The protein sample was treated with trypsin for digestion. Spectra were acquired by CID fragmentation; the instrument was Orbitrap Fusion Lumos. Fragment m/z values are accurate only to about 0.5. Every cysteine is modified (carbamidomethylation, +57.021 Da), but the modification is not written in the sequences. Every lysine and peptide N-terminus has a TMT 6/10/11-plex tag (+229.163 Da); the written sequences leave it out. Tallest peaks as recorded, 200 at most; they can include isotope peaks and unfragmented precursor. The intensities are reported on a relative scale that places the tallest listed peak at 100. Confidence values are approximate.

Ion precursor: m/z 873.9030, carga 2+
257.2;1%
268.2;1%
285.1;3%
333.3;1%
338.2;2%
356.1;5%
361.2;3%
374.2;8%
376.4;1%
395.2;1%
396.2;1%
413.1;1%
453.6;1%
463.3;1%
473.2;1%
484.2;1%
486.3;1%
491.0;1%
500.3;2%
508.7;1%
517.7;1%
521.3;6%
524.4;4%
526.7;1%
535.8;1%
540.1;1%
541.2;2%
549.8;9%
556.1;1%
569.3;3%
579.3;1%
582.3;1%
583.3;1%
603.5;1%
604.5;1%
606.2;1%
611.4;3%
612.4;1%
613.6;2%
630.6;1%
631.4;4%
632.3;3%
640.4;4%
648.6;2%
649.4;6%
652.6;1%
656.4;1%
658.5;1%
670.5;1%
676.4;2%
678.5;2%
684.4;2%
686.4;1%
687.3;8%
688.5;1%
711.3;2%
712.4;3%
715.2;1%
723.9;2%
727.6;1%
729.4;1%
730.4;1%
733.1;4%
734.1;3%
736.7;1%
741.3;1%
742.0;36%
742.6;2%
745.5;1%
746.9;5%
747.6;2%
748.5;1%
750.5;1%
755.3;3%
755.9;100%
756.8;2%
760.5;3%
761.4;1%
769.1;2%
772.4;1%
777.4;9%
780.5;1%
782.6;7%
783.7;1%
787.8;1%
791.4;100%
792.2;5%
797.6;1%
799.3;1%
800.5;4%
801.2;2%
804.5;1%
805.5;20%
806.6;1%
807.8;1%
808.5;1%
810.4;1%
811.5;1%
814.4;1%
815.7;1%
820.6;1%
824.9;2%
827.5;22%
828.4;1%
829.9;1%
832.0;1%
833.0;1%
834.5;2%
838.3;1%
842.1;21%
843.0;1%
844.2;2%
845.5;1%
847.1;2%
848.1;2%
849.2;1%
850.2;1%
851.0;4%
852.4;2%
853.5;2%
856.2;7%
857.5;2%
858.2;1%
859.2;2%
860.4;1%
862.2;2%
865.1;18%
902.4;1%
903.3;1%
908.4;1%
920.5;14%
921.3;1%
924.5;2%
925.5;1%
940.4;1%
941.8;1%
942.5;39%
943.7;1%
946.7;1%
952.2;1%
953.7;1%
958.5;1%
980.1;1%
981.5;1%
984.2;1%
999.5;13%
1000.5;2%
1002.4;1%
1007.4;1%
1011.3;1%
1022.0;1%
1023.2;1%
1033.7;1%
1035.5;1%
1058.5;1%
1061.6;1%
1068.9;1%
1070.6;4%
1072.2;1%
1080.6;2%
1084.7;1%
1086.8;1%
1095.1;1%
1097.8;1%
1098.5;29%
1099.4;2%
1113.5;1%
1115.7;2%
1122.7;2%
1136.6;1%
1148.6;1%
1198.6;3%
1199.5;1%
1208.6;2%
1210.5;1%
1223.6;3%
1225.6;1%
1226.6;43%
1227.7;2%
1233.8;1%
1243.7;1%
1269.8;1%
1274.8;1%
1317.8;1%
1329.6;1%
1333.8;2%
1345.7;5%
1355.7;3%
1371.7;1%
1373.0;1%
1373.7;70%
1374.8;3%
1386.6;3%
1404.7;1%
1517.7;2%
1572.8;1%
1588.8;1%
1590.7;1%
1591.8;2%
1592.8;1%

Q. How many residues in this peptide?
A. Peptide length = 13 residues.

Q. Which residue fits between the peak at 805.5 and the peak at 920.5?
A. The gap amounts to 115.0; the matching residue is aspartate (D) at residue mass 115.0.

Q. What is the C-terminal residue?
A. That is phenylalanine (F).

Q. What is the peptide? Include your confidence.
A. MYSTDDGVQFHAF (confidence 0.99)

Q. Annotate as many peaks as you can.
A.
361.2,b1
374.2,y3
521.3,y4
524.4,b2
611.4,b3
612.4,b3 iso1
631.4,y5-H2O
649.4,y5
712.4,b4
755.9,b11^2+
791.4,b12^2+
805.5,y7
806.6,y7 iso1
827.5,b5
828.4,b5 iso1
865.1,prec-H2O^2+
920.5,y8
942.5,b6
943.7,b6 iso1
999.5,b7
1000.5,b7 iso1
1070.6,a8
1098.5,b8
1099.4,b8 iso1
1198.6,a9
1208.6,b9-H2O
1223.6,y11
1226.6,b9
1227.7,b9 iso1
1345.7,a10
1355.7,b10-H2O
1373.7,b10
1374.8,b10 iso1
1386.6,y12

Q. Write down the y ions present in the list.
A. y3, y4, y5, y7, y8, y11 and y12.

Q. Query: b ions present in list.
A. b1, b2, b3, b4, b5, b6, b7, b8, b9, b10, b11 and b12.

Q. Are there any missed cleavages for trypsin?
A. None.